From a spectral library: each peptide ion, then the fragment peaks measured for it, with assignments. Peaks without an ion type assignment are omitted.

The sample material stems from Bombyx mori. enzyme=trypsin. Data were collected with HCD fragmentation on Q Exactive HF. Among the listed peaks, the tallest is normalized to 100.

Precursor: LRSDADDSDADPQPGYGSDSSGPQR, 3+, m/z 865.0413
```text
136.08 (7) imm(Y)
155.08 (9) int. PG
175.12 (7) y1
198.12 (6) int. PQ-CO
226.12 (33) int. PQ
581.24 (6) b11(2+)
604.27 (78) y12(2+)
631.32 (14) y6
658.32 (7) b6
693.79 (13) b13(2+)
708.31 (6) y14-NH3(2+)
716.83 (26) y14(2+)
773.34 (11) b7
833.37 (9) y8
859.37 (7) p-NH3(3+)
890.40 (35) y9
975.40 (17) b9
1046.44 (11) b10
1053.46 (13) y10
1110.48 (18) y11
1143.45 (8) b11-H2O
1161.47 (100) b11
1207.54 (97) y12
1358.58 (7) a13
1386.58 (40) b13
```
Estimated probability: 99%